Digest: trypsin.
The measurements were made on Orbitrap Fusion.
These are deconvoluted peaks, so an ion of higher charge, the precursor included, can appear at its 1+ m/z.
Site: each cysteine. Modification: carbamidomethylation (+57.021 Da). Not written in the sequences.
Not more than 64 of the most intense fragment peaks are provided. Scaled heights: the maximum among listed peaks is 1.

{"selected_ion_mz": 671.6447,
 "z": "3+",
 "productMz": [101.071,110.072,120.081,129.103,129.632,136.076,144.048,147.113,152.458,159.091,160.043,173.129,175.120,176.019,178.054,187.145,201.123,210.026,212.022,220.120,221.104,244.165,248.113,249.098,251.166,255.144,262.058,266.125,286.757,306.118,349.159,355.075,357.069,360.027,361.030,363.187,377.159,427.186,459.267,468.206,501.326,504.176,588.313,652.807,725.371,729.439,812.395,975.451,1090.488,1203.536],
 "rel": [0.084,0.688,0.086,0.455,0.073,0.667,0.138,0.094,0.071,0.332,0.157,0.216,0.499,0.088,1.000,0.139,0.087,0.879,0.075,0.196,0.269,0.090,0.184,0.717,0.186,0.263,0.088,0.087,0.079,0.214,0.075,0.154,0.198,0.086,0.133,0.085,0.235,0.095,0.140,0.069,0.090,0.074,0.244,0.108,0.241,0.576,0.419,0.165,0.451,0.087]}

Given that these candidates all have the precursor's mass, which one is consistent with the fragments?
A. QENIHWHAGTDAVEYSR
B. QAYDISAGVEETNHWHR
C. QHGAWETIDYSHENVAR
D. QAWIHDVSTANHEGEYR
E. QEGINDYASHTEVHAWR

Answer C: QHGAWETIDYSHENVAR. A count of matched b and y ions gives 1 for A, 1 for B, 10 for C, 1 for D and 1 for E.

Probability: 0.99
Peak labels: 249.098 [b2-17], 110.072 [imm(H)], 136.076 [imm(Y)], 175.120 [y1], 1090.488 [y9], 812.395 [y7], 159.091 [imm(W)], 588.313 [y5], 725.371 [y6], 377.159 [b4-17], 306.118 [b3-17], 248.113 [b2-18], 975.451 [y8], 459.267 [y4], 652.807 [y11^2+], 266.125 [b2], 363.187 [y6^2+], 101.071 [a1]